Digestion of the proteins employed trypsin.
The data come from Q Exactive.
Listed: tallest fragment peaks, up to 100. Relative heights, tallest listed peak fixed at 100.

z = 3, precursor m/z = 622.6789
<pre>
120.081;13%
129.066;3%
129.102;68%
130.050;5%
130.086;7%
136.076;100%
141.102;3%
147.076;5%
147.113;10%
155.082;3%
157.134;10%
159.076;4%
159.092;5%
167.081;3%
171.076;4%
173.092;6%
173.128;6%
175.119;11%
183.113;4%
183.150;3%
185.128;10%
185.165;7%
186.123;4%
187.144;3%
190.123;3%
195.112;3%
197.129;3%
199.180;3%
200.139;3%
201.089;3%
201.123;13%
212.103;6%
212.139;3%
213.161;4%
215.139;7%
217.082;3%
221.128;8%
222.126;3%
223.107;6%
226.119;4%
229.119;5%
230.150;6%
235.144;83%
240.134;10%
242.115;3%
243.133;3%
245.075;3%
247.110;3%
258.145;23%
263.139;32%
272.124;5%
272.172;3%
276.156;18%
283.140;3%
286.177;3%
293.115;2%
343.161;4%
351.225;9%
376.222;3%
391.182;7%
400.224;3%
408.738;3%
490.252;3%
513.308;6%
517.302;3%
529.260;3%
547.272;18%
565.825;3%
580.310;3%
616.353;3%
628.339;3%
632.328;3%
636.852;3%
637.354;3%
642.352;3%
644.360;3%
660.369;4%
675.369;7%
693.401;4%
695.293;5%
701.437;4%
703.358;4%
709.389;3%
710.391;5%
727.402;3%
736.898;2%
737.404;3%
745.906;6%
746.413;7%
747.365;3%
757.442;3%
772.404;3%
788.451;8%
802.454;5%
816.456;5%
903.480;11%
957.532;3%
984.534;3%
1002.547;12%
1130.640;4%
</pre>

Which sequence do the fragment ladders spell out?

Precursor: m/z 622.6789; charge: 3+; neutral mass: 1865.015 Da.

From a start of water plus a proton (19.018), the y ions read from the C-terminal end:
y1 147.113: +128.095 = K
y2 276.156: +129.043 = E
y3 391.182: +115.026 = D
y4 490.252: +99.070 = V
y5 547.272: +57.020 = G
y6 675.369: +128.097 = K
y7 788.451: +113.082 = L/I
y8 903.480: +115.029 = D
y9 1002.547: +99.067 = V
y10 1130.640: +128.093 = K
Remaining mass between the last y ion and MH+: 735.38 = residues not identified by this step

Stepping through the b ions from the N-terminus, beginning from a proton (1.007):
b2 263.139: +262.132 = tentatively V + Y, order unknown
b3 376.222: +113.083 = L/I

b 376.222 plus y 1130.640 differs from the neutral mass plus two protons by 360.17 = residues not identified by this step

Partial sequence: [262.132 Da]L[360.17 Da]KVDLKGVDEK. Mass does not tell L from I, so L stands for either.

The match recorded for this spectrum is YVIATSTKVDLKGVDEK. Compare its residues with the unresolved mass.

262.132 Da is YV, whose residues add up to 262.132.
360.17 Da is ATST, whose residues add up to 360.164.
Total: 1865.015 Da calculated, 1865.015 Da from the precursor.

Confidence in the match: 99%
Peaks accounted for: 129.102 is y1-H2O, 130.086 is y1-NH3, 136.076 is Y immonium, 147.113 is y1, 155.082 is AT-H2O internal, 157.134 is IA-CO internal, 173.092 is AT internal, 185.128 is IA internal, 185.165 is VI-CO internal, 186.123 is KG internal, 201.123 is DL-CO internal, 212.139 is TK-H2O internal, 213.161 is VI internal, 217.082 is DE-CO internal, 229.119 is DL internal, 230.150 is TK internal, 235.144 is a2, 245.075 is DE internal, 258.145 is y2-H2O, 263.139 is b2, 272.124 is GVD internal, 276.156 is y2, 286.177 is IAT internal, 376.222 is b3, 391.182 is y3, 490.252 is y4, 529.260 is y5-H2O, 547.272 is y5, 565.825 is y10^2+, 616.353 is y11^2+, 675.369 is y6, 710.391 is y13^2+, 736.898 is y14-H2O^2+, 737.404 is y14-H2O^2+ iso1, 745.906 is y14^2+, 746.413 is y14^2+ iso1, 788.451 is y7, 802.454 is y15^2+, 903.480 is y8, 984.534 is y9-H2O, 1002.547 is y9, 1130.640 is y10